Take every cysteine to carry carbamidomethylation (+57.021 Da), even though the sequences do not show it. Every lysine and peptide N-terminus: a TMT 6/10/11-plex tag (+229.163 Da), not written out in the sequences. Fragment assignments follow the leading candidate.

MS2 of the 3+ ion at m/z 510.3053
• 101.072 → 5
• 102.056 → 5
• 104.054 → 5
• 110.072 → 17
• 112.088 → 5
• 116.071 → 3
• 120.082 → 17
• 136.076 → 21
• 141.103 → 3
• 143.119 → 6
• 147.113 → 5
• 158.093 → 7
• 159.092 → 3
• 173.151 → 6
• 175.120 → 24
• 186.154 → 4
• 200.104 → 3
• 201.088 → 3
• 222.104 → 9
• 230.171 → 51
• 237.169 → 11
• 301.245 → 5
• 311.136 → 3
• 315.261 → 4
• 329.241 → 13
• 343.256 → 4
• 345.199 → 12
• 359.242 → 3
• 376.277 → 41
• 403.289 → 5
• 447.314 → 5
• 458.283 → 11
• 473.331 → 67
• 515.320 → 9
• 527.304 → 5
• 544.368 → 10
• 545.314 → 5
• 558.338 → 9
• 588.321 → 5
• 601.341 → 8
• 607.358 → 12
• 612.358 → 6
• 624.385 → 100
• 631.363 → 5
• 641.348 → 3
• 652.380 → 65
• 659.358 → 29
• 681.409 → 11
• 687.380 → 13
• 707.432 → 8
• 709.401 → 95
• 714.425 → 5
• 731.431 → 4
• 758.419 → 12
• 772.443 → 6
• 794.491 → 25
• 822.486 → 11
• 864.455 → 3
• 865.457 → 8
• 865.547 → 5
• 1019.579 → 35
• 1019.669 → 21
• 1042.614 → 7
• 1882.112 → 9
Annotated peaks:
y_1+ +K	376.277
y_2+ +P	473.331
y_2++	237.169
y_3+ +A	544.368
y_4+ +Y	707.432
b_1+ +V	329.241
b_2+ +W	515.320
b_3+ +H	652.380
b_4+ +G	709.401
b_5+ +I	822.486
a_1+	301.245
a_3+	624.385
a_4+	681.409
a_5+	794.491
Imm-H	110.072
Imm-Y	136.076
Imm-W	159.092
whole tag	230.171
Hits:
#1 VWHGIYAPK | firm, 99%
Mods: only the fixed ones | Intensity explained: 60% | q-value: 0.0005 | Observed mass: 1527.894 Da | Stretches of unproven order: none

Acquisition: Species sampled: Cupriavidus necator H16. Recorded for this sample: strain: H16; material: cells. Proteins were subjected to digestion with trypsin. Acquisition instrument: Q Exactive. Peaks come from MaxQuant's processed lists, in which most multiply charged fragments are given as 1+.